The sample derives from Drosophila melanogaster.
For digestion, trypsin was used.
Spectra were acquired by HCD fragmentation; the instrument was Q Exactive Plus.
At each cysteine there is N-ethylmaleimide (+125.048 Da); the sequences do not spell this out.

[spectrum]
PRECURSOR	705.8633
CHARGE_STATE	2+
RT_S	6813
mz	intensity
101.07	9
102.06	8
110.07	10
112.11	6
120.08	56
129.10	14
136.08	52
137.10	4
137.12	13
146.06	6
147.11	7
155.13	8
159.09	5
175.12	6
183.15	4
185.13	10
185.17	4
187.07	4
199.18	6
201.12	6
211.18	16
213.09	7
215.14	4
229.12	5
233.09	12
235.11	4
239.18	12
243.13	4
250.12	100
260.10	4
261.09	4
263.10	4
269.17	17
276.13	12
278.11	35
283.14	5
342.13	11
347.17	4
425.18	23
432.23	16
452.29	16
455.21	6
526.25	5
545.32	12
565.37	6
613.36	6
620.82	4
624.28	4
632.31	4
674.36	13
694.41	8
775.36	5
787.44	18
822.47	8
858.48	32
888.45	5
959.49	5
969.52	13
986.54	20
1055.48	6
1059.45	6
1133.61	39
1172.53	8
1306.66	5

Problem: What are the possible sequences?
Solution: NYFQALELYNK[+8.0142]
Assignment confidence: 0.99

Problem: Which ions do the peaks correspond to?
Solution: 101.07 -> immonium Q | 102.06 -> immonium E | 120.08 -> immonium F | 136.08 -> immonium Y | 137.12 -> y(1)-H2O | 155.13 -> y(1) | 185.13 -> int. AL | 215.14 -> int. LE-CO | 243.13 -> int. LE | 250.12 -> a(2) | 260.10 -> b(2)-H2O | 261.09 -> b(2)-NH3 | 269.17 -> y(2) | 276.13 -> int. FQ | 278.11 -> b(2) | 347.17 -> int. FQA | 425.18 -> b(3) | 432.23 -> y(3) | 545.32 -> y(4) | 624.28 -> b(5) | 674.36 -> y(5) | 787.44 -> y(6) | 858.48 -> y(7) | 969.52 -> y(8)-NH3 | 986.54 -> y(8) | 1133.61 -> y(9)

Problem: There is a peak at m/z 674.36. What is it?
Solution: m/z 674.36 is identified as y(5), representing the last 5 residues (ELYNK), charge 1+.

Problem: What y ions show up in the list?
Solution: y1, y2, y3, y4, y5, y6, y7, y8 and y9.